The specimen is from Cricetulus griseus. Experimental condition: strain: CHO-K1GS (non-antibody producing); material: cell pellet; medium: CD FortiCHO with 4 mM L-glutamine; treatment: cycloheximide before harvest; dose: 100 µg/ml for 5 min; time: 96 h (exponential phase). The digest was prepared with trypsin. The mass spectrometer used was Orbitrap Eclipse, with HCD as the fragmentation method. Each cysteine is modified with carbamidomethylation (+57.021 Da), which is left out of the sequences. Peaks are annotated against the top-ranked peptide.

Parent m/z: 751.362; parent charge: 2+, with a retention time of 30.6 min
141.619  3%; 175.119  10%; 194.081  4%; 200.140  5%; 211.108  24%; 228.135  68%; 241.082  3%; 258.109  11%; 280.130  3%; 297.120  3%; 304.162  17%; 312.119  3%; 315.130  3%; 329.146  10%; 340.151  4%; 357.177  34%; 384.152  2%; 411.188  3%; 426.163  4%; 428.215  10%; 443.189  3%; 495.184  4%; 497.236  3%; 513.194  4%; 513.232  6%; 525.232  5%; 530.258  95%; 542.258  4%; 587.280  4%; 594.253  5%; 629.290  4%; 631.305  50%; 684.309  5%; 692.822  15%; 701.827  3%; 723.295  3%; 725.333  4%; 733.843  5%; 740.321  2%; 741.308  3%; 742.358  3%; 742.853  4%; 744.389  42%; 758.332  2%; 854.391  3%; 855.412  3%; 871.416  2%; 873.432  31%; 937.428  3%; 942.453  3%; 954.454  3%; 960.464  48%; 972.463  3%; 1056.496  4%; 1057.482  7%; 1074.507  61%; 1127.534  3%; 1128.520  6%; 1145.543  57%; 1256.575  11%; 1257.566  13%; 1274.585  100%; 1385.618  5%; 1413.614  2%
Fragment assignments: 175.12: y1, 304.16: y2, 530.26: y4, 631.31: y5, 744.39: y6, 873.43: y7, 960.46: y8, 1074.51: y9, 1145.54: y10, 1274.59: y11, 701.83: y12^2+, 228.14: b2, 357.18: b3, 428.22: b4, 542.26: b5, 629.29: b6, 758.33: b7, 871.42: b8, 972.46: b9, 513.23: y4-17, 942.45: y8-18, 1056.50: y9-18, 1057.48: y9-17, 1127.53: y10-18, 1128.52: y10-17, 1256.58: y11-18, 1257.57: y11-17, 1385.62: y12-17, 692.82: y12-18^2+, 211.11: b2-17, 340.15: b3-17, 411.19: b4-17, 525.23: b5-17, 740.32: b7-18, 741.31: b7-17, 854.39: b8-17, 954.45: b9-18, 200.14: a2, 742.36: prec-18^2+, 742.85: prec-17^2+, 258.11: internal-QE, 297.12: internal-EAN-18, 315.13: internal-EAN, 329.15: internal-QEA, 443.19: internal-QEAN
Assignment: VQEANSELTPEER [0.99]
Bonds covered: 11 of 12